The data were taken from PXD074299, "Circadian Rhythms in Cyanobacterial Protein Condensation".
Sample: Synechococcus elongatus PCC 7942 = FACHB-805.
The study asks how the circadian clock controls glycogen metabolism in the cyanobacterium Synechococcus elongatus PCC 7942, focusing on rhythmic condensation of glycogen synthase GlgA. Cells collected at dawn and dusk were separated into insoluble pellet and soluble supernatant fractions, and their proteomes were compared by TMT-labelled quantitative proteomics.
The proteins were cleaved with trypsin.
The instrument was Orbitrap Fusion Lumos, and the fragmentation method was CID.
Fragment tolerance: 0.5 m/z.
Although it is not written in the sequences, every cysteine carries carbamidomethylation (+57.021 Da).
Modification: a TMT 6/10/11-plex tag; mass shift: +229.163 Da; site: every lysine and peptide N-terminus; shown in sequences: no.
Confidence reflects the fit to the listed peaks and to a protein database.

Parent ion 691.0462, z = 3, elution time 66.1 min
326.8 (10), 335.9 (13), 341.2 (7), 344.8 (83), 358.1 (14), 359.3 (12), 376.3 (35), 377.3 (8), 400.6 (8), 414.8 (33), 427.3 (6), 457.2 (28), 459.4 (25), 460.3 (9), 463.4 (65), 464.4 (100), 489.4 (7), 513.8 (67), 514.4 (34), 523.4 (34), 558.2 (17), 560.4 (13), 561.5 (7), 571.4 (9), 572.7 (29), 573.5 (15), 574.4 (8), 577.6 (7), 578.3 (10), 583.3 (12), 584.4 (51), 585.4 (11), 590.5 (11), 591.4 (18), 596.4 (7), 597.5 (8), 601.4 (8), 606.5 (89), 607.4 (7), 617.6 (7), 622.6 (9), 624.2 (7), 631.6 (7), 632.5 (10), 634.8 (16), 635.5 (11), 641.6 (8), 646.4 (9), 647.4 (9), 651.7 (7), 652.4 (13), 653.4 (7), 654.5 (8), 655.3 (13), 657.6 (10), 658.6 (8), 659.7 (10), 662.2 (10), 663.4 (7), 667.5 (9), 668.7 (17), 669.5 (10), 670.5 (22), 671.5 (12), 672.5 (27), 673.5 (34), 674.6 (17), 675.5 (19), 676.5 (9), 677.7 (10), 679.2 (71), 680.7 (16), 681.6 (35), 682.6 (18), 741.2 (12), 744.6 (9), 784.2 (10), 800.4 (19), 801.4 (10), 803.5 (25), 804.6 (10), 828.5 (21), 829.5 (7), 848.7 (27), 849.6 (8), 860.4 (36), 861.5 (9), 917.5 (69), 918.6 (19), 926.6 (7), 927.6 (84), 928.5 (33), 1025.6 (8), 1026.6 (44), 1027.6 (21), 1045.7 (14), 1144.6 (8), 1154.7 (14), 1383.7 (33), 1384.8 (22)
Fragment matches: b4++ = 341.2; y4++ = 344.8; y1 = 376.3; y1 isotope = 377.3; b5++ = 414.8; y7++ = 459.4; y2 = 463.4; b6++ = 464.4; b7++ = 513.8; y8++ = 523.4; b3 = 584.4; b3 isotope = 585.4; y3 = 591.4; b9-H2O++ = 597.5; b9++ = 606.5; y10++ = 622.6; y4-H2O = 670.5; y4-H2O isotope = 671.5; b12++ = 741.2; y12++ = 744.6; y5 = 803.5; y5 isotope = 804.6; b5 = 828.5; b5 isotope = 829.5; y6 = 860.4; y6 isotope = 861.5; y7 = 917.5; y7 isotope = 918.6; b6 = 927.6; b6 isotope = 928.5; b7 = 1026.6; b7 isotope = 1027.6; y8 = 1045.7; y9 = 1144.6; b8 = 1154.7; b11 = 1383.7; b11 isotope = 1384.8
Call: EPQPFVVQGGDPQSK - 0.99
PTMs: only the fixed ones
Chemical formula: C87[13C]8H149N21[15N]2O28
Precursor mass error: +0.8 ppm
Bond coverage: 12 of 14
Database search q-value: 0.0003
From protein: Peptidyl-prolyl cis-trans isomerase (Synpcc7942_0653, Q31QI4)
Precursor neutral mass: 2070.117 Da